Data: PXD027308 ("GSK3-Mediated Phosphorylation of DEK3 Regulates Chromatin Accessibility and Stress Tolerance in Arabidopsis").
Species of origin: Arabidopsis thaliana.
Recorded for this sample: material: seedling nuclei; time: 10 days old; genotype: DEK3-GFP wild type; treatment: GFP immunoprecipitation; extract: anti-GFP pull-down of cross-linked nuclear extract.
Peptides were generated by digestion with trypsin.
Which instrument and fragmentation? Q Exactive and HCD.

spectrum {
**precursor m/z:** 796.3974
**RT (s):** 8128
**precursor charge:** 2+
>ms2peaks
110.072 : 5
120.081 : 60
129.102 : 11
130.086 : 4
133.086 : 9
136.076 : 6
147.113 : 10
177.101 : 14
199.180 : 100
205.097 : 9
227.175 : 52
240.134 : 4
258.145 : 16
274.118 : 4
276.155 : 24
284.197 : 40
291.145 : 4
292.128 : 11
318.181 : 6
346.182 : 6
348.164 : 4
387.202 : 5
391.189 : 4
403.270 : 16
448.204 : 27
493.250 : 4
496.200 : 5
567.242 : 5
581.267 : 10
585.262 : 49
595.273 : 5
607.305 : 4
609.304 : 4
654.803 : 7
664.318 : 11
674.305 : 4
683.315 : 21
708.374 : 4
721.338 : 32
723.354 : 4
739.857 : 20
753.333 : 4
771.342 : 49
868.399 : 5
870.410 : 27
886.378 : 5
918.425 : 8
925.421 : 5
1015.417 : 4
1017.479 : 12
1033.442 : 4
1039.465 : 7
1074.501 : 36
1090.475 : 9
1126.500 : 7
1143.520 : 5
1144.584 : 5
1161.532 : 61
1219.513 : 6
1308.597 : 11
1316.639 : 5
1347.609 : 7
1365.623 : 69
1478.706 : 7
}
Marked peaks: [(110.072, "imm(H)"), (120.081, "imm(F)"), (129.102, "y1-H2O"), (130.086, "y1-NH3"), (147.113, "y1"), (177.101, "int. GF-CO"), (199.180, "a2"), (205.097, "int. GF"), (227.175, "b2"), (258.145, "y2-H2O"), (274.118, "int. GFS-H2O"), (276.155, "y2"), (284.197, "b3"), (292.128, "int. GFS"), (318.181, "int. LGF"), (448.204, "y4"), (581.267, "y10²⁺"), (585.262, "y5"), (654.803, "y11²⁺"), (674.305, "y12-H2O²⁺"), (683.315, "y12²⁺"), (739.857, "y13²⁺"), (753.333, "y6-H2O"), (771.342, "y6"), (870.410, "y7"), (1017.479, "y8"), (1074.501, "y9"), (1143.520, "y10-H2O"), (1144.584, "b10"), (1161.532, "y10"), (1308.597, "y11"), (1316.639, "b12"), (1347.609, "y12-H2O"), (1365.623, "y12"), (1478.706, "y13")]
Likeliest peptide: ILGFSGFVWHGDEK (high, 99%)
Cleavages seen: 12 of 13; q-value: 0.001; Order not shown by the fragments: G11-D12